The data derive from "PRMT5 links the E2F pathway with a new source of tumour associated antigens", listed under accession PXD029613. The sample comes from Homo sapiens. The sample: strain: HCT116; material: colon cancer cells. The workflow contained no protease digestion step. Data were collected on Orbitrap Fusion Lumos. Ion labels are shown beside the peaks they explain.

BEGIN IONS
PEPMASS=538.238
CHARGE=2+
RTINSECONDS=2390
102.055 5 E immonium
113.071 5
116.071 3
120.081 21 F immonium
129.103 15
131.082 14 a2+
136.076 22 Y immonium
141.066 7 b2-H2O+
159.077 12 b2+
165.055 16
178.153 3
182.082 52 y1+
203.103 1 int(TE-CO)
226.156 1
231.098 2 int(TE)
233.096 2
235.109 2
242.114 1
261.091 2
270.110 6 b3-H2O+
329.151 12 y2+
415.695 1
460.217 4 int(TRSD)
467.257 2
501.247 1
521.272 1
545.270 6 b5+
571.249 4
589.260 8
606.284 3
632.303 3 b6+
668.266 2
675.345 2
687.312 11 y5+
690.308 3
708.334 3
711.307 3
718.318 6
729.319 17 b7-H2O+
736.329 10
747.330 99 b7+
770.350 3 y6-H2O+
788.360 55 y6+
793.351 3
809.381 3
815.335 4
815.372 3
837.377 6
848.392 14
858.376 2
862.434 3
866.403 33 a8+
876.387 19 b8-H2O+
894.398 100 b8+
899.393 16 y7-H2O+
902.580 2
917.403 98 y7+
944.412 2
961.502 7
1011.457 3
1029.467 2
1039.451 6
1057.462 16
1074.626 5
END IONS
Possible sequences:
* GTETRSDFY | confident, 99%
Mods: none | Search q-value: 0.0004 | Protein: Prenylcysteine oxidase 1 (PCYOX1, Q9UHG3) | Location: 300-308 | Measured neutral mass: 1074.461 Da